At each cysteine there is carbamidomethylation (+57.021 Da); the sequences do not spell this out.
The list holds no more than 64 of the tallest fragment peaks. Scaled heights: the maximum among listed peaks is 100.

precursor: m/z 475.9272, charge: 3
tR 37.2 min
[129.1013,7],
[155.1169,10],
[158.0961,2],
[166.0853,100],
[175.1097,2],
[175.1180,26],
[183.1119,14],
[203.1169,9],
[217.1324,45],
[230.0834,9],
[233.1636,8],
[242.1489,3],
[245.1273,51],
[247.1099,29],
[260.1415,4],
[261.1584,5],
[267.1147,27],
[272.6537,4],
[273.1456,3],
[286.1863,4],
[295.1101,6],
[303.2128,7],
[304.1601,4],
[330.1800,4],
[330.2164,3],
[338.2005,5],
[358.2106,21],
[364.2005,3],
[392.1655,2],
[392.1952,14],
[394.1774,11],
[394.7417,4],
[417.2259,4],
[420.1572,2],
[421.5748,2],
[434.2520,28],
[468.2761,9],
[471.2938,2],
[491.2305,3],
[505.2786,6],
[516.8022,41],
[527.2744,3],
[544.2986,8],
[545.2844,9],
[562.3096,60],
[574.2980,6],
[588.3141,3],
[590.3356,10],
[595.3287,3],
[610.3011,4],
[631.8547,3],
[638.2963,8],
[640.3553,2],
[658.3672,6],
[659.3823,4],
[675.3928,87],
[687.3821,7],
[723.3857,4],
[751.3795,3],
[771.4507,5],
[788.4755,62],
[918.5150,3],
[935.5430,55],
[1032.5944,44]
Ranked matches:
#1 VM(+15.99)FPFIIQMKR | 99%
PTMs: oxidation on M2
Elemental formula: C67H108N16O14S2
Monoisotopic mass: 1424.7672 Da
Precursor error: -5.2 ppm
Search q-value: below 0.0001
From protein: Hemerythrin HHE cation binding domain protein (Fjoh_4057, A5FCK3)
Location: 139-149
Neutral mass: 1424.760 Da
Fragment assignments: 175.1180 is y1 | 183.1119 is b2-CH4SO | 217.1324 is int. FP-CO | 233.1636 is int. FI-CO | 242.1489 is int. IQ | 245.1273 is int. FP | 247.1099 is b2 | 260.1415 is int. MK | 261.1584 is int. FI | 267.1147 is int. M(+15.99)F-CO | 273.1456 is y4-NH3++ | 286.1863 is y2-NH3 | 295.1101 is int. M(+15.99)F | 303.2128 is y2 | 330.1800 is b3-CH4SO | 338.2005 is y5++ | 358.2106 is int. PFI | 392.1952 is int. FPF | 394.1774 is b3 | 394.7417 is y6++ | 417.2259 is y3-NH3 | 434.2520 is y3 | 468.2761 is y7++ | 471.2938 is int. PFII | 491.2305 is b4 | 505.2786 is int. FPFI | 516.8022 is y8++ | 544.2986 is y4-H2O | 545.2844 is y4-NH3 | 562.3096 is y4 | 574.2980 is b5-CH4SO | 590.3356 is y9++ | 610.3011 is a5 | 638.2963 is b5 | 658.3672 is y5-NH3 | 675.3928 is y5 | 687.3821 is b6-CH4SO | 723.3857 is a6 | 751.3795 is b6 | 771.4507 is y6-NH3 | 788.4755 is y6 | 918.5150 is y7-NH3 | 935.5430 is y7 | 1032.5944 is y8

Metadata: The material is from Flavobacterium johnsoniae UW101. The sample: strain: UW101; material: soluble fraction; extract: SDS-PAGE gel bands, trypsin digest. The peptides come from proteins digested with trypsin. The measurements were made on Orbitrap Fusion Lumos.